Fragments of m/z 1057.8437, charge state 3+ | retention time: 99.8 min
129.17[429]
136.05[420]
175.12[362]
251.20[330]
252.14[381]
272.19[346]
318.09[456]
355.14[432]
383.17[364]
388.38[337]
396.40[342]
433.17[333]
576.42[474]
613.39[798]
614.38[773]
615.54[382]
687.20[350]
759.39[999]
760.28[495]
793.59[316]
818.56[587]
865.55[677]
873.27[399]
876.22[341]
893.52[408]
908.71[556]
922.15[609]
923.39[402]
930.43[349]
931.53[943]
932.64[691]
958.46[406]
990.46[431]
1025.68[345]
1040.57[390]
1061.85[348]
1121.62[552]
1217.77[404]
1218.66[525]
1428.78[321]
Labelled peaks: y7 = 759.39 | b2 = 251.20 | b7 = 818.56 | b8 = 931.53 | y1-18 = 129.17 | imm(Y) = 136.05 | y7 13C = 760.28 | b8 13C = 932.64
Putative peptide: LHPTQQILPPGMPGYEEFTLYPGPDMDK (tentative, 60%)
Observed mass: 3170.509 Da

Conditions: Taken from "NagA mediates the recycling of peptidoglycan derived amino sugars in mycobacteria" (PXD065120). The biological source of the sample is Mycolicibacterium smegmatis. Sample details: material: whole cells; medium: Middlebrook 7H9; time: mid-exponential phase (OD600 0.8); genotype: wild type. The protein sample was treated with trypsin for digestion. The data come from Orbitrap Fusion. Fragments were measured at unit resolution, so match them within 0.5 m/z.